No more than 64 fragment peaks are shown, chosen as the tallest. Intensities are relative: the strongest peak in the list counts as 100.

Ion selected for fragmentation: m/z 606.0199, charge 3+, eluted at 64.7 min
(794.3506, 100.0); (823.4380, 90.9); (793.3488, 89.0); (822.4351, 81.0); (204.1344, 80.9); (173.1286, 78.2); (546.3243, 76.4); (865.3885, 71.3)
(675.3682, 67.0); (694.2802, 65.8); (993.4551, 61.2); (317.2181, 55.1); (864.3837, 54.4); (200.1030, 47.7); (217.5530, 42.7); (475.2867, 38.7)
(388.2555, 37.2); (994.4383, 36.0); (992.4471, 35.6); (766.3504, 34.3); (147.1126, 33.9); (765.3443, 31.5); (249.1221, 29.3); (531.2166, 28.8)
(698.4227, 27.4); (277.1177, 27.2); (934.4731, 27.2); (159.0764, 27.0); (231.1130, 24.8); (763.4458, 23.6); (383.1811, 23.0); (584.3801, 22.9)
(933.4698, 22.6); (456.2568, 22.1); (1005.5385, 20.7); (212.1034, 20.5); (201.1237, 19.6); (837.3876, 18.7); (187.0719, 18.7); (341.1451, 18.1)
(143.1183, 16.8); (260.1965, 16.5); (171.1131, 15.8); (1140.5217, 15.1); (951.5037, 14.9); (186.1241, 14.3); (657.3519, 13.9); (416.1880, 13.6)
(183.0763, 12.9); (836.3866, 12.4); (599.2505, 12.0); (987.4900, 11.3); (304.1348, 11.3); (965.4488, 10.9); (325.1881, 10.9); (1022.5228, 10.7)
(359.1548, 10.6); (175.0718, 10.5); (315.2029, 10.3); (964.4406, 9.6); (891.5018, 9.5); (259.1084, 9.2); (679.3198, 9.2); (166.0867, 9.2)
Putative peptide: DALRPPLQNINPVQLK
Est. probability: 90%
Modifications: none | Formula: C81H138N24O23 | Monoisotopic mass: 1815.0367 Da | Matched intensity: 13% | Bond coverage: 10 of 15 | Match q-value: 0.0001 | Protein's organism: Bos taurus | Neutral mass: 1815.038 Da
Interpreted peaks:
(794.3506, 100.0) "?"; (823.4380, 90.9) "?"; (793.3488, 89.0) "?"; (822.4351, 81.0) "?"; (204.1344, 80.9) "?"; (173.1286, 78.2) "?"; (546.3243, 76.4) "?"; (865.3885, 71.3) "?"
(675.3682, 67.0) "?"; (694.2802, 65.8) "?"; (993.4551, 61.2) "?"; (317.2181, 55.1) "?"; (864.3837, 54.4) "?"; (200.1030, 47.7) "?"; (217.5530, 42.7) "?"; (475.2867, 38.7) "?"
(388.2555, 37.2) "y3"; (994.4383, 36.0) "?"; (992.4471, 35.6) "?"; (766.3504, 34.3) "?"; (147.1126, 33.9) "y1"; (765.3443, 31.5) "?"; (249.1221, 29.3) "?"; (531.2166, 28.8) "?"
(698.4227, 27.4) "y6"; (277.1177, 27.2) "?"; (934.4731, 27.2) "?"; (159.0764, 27.0) "a2"; (231.1130, 24.8) "?"; (763.4458, 23.6) "b7"; (383.1811, 23.0) "?"; (584.3801, 22.9) "y5"
(933.4698, 22.6) "?"; (456.2568, 22.1) "b4"; (1005.5385, 20.7) "b9"; (212.1034, 20.5) "?"; (201.1237, 19.6) "?"; (837.3876, 18.7) "?"; (187.0719, 18.7) "b2"; (341.1451, 18.1) "?"
(143.1183, 16.8) "?"; (260.1965, 16.5) "y2"; (171.1131, 15.8) "?"; (1140.5217, 15.1) "?"; (951.5037, 14.9) "?"; (186.1241, 14.3) "?"; (657.3519, 13.9) "?"; (416.1880, 13.6) "?"
(183.0763, 12.9) "?"; (836.3866, 12.4) "?"; (599.2505, 12.0) "?"; (987.4900, 11.3) "?"; (304.1348, 11.3) "?"; (965.4488, 10.9) "?"; (325.1881, 10.9) "?"; (1022.5228, 10.7) "?"
(359.1548, 10.6) "?"; (175.0718, 10.5) "?"; (315.2029, 10.3) "?"; (964.4406, 9.6) "?"; (891.5018, 9.5) "b8"; (259.1084, 9.2) "?"; (679.3198, 9.2) "?"; (166.0867, 9.2) "?"
Probable co-eluting peptide: DSGRDYVAQFEASALGK (3+), giving y2 204.1344, y3 317.2181, b4 416.1880, y5 475.2867, b5 531.2166, y6 546.3243, y7 675.3682, b6 694.2802, b7 793.3488, y8 822.4351, b8 864.3837, b9 992.4471

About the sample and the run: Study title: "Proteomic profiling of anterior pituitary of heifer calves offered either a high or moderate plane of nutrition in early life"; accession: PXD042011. Species of origin: Bos taurus. Conditions of this sample: material: anterior pituitary; time: 21 weeks of age. Digestion enzyme: trypsin. Fragmentation was carried out by HCD, with Q Exactive HF as the instrument.